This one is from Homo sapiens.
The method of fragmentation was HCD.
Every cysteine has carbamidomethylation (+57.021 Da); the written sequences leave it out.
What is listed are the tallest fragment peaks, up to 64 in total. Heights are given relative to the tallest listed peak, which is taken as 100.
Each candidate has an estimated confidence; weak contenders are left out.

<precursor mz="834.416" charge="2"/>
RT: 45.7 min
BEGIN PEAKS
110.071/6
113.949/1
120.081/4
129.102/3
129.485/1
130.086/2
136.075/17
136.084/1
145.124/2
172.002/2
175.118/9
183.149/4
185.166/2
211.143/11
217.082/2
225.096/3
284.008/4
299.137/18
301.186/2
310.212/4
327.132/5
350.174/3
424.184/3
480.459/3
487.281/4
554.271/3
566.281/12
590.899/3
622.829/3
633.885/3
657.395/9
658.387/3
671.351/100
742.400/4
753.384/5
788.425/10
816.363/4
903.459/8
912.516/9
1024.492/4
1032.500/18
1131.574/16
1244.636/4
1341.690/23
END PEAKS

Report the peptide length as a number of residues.
The peptide is 13 residues long.

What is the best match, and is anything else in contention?
YYPLVEDKEEVQR
Match confidence: confident, 99%

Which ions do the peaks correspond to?
immonium Y 136.08
y1 175.12
internal PL-28 183.15
internal PL 211.14
a2 299.14
internal PLV 310.21
b2 327.13
b3 424.18
y9^2 566.28
y10^2 622.83
y11^2 671.35
y6 788.43
y7 903.46
y8 1032.50
y9 1131.57
y10 1244.64
y11 1341.69

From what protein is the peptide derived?
Nuclear factor NF-kappa-B p100 subunit (NFKB2, Q00653), residues 325 to 337.

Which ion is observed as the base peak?
For m/z 671.351, the assignment is y11^2: the last 11 residues (PLVEDKEEVQR), charge 2+.